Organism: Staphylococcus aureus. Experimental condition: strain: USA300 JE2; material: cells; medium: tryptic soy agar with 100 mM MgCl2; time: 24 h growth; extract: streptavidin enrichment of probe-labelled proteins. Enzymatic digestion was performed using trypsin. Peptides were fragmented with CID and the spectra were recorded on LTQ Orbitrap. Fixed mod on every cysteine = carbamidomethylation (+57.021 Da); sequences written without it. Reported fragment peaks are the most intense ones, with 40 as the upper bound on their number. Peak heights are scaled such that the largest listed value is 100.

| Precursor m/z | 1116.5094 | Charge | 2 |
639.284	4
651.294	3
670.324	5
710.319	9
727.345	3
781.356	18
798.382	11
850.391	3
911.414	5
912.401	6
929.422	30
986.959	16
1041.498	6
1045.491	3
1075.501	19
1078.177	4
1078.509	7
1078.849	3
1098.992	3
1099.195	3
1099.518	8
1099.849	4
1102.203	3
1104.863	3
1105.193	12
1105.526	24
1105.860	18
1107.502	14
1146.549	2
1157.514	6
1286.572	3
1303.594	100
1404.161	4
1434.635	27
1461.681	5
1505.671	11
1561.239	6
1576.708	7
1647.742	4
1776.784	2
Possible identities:
1. QMPVEAAAMPMPQAQSTDSNK, probability 0.99
Cleavages seen: 10 of 20
Measured neutral mass: 2231.004 Da
Residues whose order the peaks leave open: Q1-M2, P3-V4, P10-M11, P12-Q13, A14-Q15, S16-K21
Explained peaks: 639.28 -> b6-NH3; 651.29 -> y6; 710.32 -> b7-NH3; 727.35 -> b7; 781.36 -> b8-NH3; 798.38 -> b8; 850.39 -> y8; 911.41 -> b9-H2O; 912.40 -> b9-NH3; 929.42 -> b9; 986.96 -> y19^2+; 1075.50 -> y10; 1107.50 -> parent-H2O^2+; 1157.51 -> b11; 1286.57 -> y12-NH3; 1303.59 -> y12; 1434.64 -> y13; 1505.67 -> y14; 1576.71 -> y15; 1647.74 -> y16; 1776.78 -> y17